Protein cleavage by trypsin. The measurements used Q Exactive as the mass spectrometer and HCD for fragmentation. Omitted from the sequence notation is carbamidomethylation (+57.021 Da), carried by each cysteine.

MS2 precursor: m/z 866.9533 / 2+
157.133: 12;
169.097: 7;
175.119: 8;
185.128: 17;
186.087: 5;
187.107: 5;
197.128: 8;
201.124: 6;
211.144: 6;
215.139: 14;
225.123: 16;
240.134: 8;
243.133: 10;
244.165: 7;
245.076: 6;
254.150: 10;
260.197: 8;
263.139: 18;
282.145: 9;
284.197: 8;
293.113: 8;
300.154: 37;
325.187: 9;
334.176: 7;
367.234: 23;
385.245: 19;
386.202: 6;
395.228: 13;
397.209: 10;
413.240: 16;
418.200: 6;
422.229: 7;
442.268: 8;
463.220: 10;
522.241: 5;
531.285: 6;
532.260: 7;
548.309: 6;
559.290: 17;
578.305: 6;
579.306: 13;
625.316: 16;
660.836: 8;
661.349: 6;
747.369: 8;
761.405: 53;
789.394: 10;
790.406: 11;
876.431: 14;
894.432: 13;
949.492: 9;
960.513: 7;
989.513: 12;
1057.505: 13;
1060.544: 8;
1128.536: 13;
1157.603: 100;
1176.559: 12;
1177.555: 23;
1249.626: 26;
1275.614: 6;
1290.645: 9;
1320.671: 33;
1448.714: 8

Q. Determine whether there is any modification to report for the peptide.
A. None to report.

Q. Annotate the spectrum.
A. 422.229 (y_4); 761.405 (y_7); 876.431 (y_8); 989.513 (y_9); 1060.544 (y_10); 1157.603 (y_11); 579.306 (y_11 2+); 1320.671 (y_12); 660.836 (y_12 2+); 243.133 (b_2); 300.154 (b_3); 413.240 (b_4); 225.123 (b_2-H2O); 282.145 (b_3-H2O); 395.228 (b_4-H2O); 215.139 (a_2); 385.245 (a_4); 157.133 (AI-CO internal); 169.097 (PA internal); 185.128 (AI internal); 211.144 (PL internal); 284.197 (LGI internal); 334.176 (GIY internal); 397.209 (PAID internal)

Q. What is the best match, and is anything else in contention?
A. ELGIYPAIDPLESTSK (confidence 99%)

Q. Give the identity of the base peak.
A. The ion y_11 gives the peak at m/z 1157.603; it corresponds to the last 11 residues (PAIDPLESTSK), charge 1+.